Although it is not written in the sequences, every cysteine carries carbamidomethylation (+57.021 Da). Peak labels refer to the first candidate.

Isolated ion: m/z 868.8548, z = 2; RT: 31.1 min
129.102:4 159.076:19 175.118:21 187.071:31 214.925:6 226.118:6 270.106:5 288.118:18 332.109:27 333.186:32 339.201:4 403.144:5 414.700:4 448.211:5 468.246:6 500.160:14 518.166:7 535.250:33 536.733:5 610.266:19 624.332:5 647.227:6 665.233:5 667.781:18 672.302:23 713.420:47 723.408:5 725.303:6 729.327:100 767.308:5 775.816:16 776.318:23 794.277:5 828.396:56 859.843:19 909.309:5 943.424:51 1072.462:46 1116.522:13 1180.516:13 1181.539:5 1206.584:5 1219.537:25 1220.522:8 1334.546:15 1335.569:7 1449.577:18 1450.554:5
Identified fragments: 159.08 -> a2, 175.12 -> y1, 187.07 -> b2, 270.11 -> b3-18, 288.12 -> b3, 332.11 -> int(TN[Deamidated]D), 333.19 -> y3, 403.14 -> b4, 414.70 -> y8^2, 448.21 -> y4, 500.16 -> b5-18, 518.17 -> b5, 535.25 -> y5, 536.73 -> y10^2, 610.27 -> y11^2, 647.23 -> b6-18, 665.23 -> b6, 667.78 -> y12^2, 672.30 -> y6, 725.30 -> y13^2, 729.33 -> y7, 767.31 -> y14-17^2, 775.82 -> y14^2, 776.32 -> y14^2 iso1, 794.28 -> b7, 828.40 -> y8, 859.84 -> precursor-18^2, 909.31 -> b8, 943.42 -> y9, 1072.46 -> y10, 1219.54 -> y11, 1334.55 -> y12, 1449.58 -> y13
Ranked matches:
* DATN[Deamidated]DFEDVGHSDSAR: 0.99
Formula: C69H101N21O32; Calculated monoisotopic mass: 1735.6922 Da; Backbone bonds with an ion: 13 of 15; Observed mass: 1735.695 Da

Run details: Protein digestion was performed with trypsin. The mass spectrometer used for acquisition was Q Exactive HF.